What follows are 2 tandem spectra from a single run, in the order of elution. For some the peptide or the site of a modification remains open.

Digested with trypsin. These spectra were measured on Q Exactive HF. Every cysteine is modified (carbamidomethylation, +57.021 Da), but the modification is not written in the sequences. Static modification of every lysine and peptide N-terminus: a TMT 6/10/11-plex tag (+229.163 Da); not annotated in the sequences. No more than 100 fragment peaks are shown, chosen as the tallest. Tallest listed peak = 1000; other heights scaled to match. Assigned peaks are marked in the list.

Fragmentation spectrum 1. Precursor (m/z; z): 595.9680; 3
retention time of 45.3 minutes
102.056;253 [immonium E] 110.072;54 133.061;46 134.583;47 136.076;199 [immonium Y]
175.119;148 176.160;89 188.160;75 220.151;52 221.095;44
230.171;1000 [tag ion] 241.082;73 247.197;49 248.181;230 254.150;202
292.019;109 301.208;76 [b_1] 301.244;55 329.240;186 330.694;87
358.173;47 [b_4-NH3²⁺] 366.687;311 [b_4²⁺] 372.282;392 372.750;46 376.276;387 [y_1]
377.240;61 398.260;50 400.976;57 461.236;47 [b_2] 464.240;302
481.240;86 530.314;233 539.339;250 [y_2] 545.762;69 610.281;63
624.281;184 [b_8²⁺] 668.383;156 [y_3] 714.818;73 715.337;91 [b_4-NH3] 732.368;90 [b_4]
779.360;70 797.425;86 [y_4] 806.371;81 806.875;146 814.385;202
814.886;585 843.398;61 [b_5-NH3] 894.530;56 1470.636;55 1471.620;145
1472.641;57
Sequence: ACRDQEEEYK
Conf.: 99%
Bonds covered: 7 of 9

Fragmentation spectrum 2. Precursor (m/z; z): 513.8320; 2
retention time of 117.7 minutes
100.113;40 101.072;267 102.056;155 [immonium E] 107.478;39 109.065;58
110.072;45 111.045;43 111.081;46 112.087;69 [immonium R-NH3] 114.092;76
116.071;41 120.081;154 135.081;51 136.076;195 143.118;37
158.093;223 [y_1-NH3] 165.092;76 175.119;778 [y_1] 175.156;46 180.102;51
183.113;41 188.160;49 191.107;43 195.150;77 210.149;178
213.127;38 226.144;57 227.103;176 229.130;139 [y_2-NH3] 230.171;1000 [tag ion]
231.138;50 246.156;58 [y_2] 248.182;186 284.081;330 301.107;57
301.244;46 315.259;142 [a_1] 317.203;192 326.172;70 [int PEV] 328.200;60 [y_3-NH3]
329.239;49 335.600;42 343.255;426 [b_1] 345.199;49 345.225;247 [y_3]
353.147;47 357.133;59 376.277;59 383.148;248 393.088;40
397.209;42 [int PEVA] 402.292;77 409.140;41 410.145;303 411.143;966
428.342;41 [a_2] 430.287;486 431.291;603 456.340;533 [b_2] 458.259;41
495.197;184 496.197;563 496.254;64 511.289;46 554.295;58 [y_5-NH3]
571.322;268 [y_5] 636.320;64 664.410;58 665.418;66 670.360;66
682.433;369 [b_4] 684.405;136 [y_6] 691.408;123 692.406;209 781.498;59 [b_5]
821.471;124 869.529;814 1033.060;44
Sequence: LIPEVAR
Conf.: 30%
Lower-ranked matches: ILPEVAR 30%; another sequence or form 40%